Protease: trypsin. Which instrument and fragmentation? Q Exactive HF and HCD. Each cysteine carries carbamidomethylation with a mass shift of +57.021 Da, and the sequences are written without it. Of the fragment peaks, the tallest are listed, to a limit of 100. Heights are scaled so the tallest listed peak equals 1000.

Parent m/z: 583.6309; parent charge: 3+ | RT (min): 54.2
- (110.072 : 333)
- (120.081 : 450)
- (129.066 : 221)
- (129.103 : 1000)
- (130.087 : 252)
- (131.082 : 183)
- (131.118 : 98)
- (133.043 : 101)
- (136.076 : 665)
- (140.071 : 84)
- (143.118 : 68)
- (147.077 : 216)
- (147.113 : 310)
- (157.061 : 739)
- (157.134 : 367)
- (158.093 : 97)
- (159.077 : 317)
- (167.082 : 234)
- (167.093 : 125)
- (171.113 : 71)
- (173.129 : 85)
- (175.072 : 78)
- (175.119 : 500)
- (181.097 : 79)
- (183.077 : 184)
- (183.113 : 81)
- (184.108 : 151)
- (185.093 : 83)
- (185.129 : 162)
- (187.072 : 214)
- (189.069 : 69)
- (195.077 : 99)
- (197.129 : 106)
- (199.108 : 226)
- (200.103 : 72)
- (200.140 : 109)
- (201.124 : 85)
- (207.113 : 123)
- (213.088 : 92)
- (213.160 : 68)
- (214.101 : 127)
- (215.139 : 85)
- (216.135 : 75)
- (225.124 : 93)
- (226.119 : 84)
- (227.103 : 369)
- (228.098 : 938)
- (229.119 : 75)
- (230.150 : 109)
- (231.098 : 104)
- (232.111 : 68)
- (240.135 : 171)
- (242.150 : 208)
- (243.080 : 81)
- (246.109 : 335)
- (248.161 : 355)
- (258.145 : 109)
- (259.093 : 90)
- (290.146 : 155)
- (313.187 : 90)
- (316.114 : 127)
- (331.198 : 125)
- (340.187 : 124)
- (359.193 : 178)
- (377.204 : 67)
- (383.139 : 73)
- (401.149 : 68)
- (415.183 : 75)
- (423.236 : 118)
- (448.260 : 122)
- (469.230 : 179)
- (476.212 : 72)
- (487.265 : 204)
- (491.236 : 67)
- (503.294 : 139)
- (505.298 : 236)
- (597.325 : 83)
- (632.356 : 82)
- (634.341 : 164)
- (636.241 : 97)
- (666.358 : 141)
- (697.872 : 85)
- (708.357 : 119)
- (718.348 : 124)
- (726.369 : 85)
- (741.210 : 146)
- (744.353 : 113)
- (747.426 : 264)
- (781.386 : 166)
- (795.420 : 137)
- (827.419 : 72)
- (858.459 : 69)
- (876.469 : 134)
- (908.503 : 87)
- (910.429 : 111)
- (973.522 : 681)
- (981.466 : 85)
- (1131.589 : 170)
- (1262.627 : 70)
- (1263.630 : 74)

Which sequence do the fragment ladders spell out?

Precursor m/z 583.6309 at 3+ works out to 1747.871 Da neutral mass.

y ladder (C-terminus first), start = water + proton (19.018):
y1 147.113: +128.095 = K
y2 248.161: +101.048 = T
y3 377.204: +129.043 = E
y4 505.298: +128.094 = K
y5 634.341: +129.043 = E
y6 747.426: +113.085 = L/I
y7 876.469: +129.043 = E
y8 973.522: +97.053 = P
y10 1131.589: +158.067 = a gap consistent with A + S, or G + T
y11 1262.627: +131.038 = M
Delta (MH+ - last y): 486.25 = an unresolved gap

b series | from N-terminus | start H+ (1.007):
b2 175.072: +174.065 = maybe S + S
b3 246.109: +71.037 = A
b4 359.193: +113.084 = L/I

b 359.193 plus y 1262.627 differs from the neutral mass plus two protons by 128.07 = Q

Sequence with mass gaps: <174.065>ALQM<158.067>PELEKETK. Leu and Ile weigh the same, so both are written L.

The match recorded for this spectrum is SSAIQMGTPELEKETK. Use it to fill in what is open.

174.065 = SS (calculated 174.064)
158.067 = GT (calculated 158.069)
Whole peptide: calculated 1747.866 Da, measured 1747.871.

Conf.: very high
Peak annotations:
129.103,y1-18
130.087,y1-17
147.077,a2
147.113,y1
157.061,b2-18
175.072,b2
228.098,b3-18
230.150,y2-18
246.109,b3
248.161,y2
313.187,int. AIQ
331.198,a4
340.187,int. PEL
359.193,b4
377.204,y3
469.230,int. PELE
487.265,y8^2+
505.298,y4
597.325,int. PELEK
634.341,y5
726.369,int. PELEKE
747.426,y6
858.459,y7-18
876.469,y7
973.522,y8
1131.589,y10
1262.627,y11
1263.630,y11 13C